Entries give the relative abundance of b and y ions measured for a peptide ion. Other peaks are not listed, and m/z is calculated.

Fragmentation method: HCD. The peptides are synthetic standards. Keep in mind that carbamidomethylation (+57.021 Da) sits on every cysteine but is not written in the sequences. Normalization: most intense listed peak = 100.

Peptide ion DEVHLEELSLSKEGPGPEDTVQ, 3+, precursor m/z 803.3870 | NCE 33
147.08 100 y1
245.08 13 b2
246.14 15 y2
426.69 4 b7++
481.20 44 b4
526.75 5 b9++
594.29 31 b5
626.81 3 b11++
722.35 2 y14++
723.33 28 b6
755.38 6 b13++
783.89 9 b14++
842.39 7 y8
852.37 48 b7
860.92 7 b16++
899.41 3 y9
909.45 3 b17++
965.46 30 b8
973.97 6 b18++
1031.48 9 b19++
1033.01 3 y19++
1052.49 18 b9
1082.01 6 b20++
1252.61 6 b11

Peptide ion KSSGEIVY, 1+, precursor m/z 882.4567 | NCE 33
216.13 7 b2
281.15 5 y2
303.17 6 b3
360.19 4 b4
489.23 76 b5
602.31 100 b6
701.38 79 b7

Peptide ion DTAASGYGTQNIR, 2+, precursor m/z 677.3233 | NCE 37
175.12 31 y1
217.08 33 b2
288.12 51 b3
288.20 11 y2
359.16 14 b4
402.25 12 y3
426.22 1 y7++
446.19 3 b5
503.21 1 b6
530.30 14 y4
631.35 17 y5
688.37 85 y6
851.44 31 y7
908.46 71 y8
995.49 100 y9
1066.53 36 y10
1137.56 12 y11

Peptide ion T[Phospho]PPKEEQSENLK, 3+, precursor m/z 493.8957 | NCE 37
147.11 58 y1
260.20 17 y2
374.24 17 y3
503.28 11 y4
552.78 32 y9++
601.31 100 y10++
649.83 36 y11++
718.37 21 y6
847.42 23 y7
976.46 55 y8
1104.55 13 y9
1201.61 6 y10

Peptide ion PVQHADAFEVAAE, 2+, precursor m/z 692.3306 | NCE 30
148.06 29 y1
219.10 34 y2
290.13 10 y3
360.18 5 b7++
433.71 10 b8++
462.25 5 b4
498.23 100 b9++
533.28 6 b5
547.77 41 b10++
583.29 6 b11++
643.80 7 y12++
648.31 6 b6
719.35 19 b7
866.42 16 b8
995.46 70 b9
1094.53 23 b10
1165.56 12 b11

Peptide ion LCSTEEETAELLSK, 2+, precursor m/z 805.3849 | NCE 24
147.11 5 y1
234.14 24 y2
274.12 83 b2
347.23 15 y3
361.15 14 b3
460.31 13 y4
462.20 4 b4
589.36 10 y5
591.24 7 b5
660.39 11 y6
668.83 2 y12++
720.29 4 b6
748.84 30 y13++
761.44 20 y7
849.33 3 b7
890.48 23 y8
950.38 2 b8
1019.53 36 y9
1021.41 2 b9
1148.57 24 y10
1150.46 5 b10
1249.62 25 y11
1263.54 5 b11
1336.65 100 y12
1376.62 3 b12
1496.68 3 y13

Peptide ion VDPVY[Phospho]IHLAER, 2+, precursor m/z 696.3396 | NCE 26
175.12 2 y1
215.10 2 b2
312.16 2 b3
375.20 2 y3
488.28 2 y4
491.23 2 y7++
589.29 100 y9++
625.34 4 y5
646.81 8 y10++
654.25 2 b5
738.43 4 y6
904.40 1 b7
981.46 6 y7
1017.48 1 b8
1080.52 1 y8
1177.58 4 y9

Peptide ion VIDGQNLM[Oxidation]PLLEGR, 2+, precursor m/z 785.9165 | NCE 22
175.12 2 y1
213.16 11 b2
232.14 21 y2
328.19 6 b3
361.18 29 y3
385.21 2 b4
474.27 15 y4
513.27 9 b5
587.35 2 y5
593.82 2 y10++
622.33 6 y11++
627.31 9 b6
679.84 31 y12++
684.40 100 y6
736.38 9 y13++
740.39 15 b7
831.44 35 y7
887.43 33 b8
944.52 16 y8
1058.57 21 y9
1097.57 6 b10
1186.62 4 y10
1210.65 11 b11
1243.65 7 y11
1339.69 8 b12
1358.67 21 y12

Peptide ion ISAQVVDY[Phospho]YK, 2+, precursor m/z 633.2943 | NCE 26
147.11 4 y1
201.12 29 b2
272.16 4 b3
310.18 6 y2
384.15 2 y5++
400.22 21 b4
497.72 9 y7++
499.29 16 b5
533.24 15 y8++
553.21 12 y3
576.75 7 y9++
598.36 4 b6
668.23 42 y4
713.38 2 b7
767.30 100 y5
866.37 81 y6
994.43 6 y7
1065.47 41 y8
1152.50 42 y9

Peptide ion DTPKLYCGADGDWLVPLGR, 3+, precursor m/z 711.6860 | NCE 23
217.08 5 b2
221.64 11 y4++
232.14 2 y2
271.18 4 y5++
420.76 5 y7++
442.28 100 y4
541.35 51 y5
555.31 2 b5
561.25 2 b10++
647.27 5 b12++
654.43 37 y6
740.31 18 b13++
796.86 26 b14++
840.51 11 y7
846.39 14 b15++
878.41 3 b7
935.43 2 b8
955.54 3 y8
958.99 7 y17++
1006.47 3 b9
1012.56 3 y9
1121.49 2 b10
1127.58 3 y10
1178.51 1 b11
1293.54 14 b12
1479.62 2 b13

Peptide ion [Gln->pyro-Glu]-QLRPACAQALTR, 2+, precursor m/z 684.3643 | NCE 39
175.12 77 y1
225.12 11 b2
276.17 15 y2
355.18 8 b6++
381.22 56 b3
389.25 10 y3
390.69 10 b7++
460.29 13 y4
494.26 28 y9++
549.31 15 b5
572.31 6 y10++
588.35 14 y5
659.38 23 y6
780.38 22 b7
819.41 35 y7
890.45 32 y8
908.44 28 b8
979.48 37 b9
987.50 100 y9
1092.56 13 b10

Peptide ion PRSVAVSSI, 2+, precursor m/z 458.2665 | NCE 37
132.10 58 y1
219.13 46 y2
220.63 2 b4++
254.16 13 b2
256.15 4 b5++
306.17 3 y3
341.19 6 b3
405.23 3 y4
440.26 14 b4
511.30 100 b5
610.37 41 b6
697.40 19 b7
784.43 14 b8

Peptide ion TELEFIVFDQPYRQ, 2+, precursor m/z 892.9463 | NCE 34
147.08 14 y1
231.10 100 b2
303.18 11 y2
344.18 32 b3
466.24 4 y3
473.22 25 b4
563.29 43 y4
620.29 11 b5
691.35 67 y5
733.38 5 b6
806.38 23 y6
953.45 42 y7
1052.52 50 y8
1165.60 25 y9
1312.67 17 y10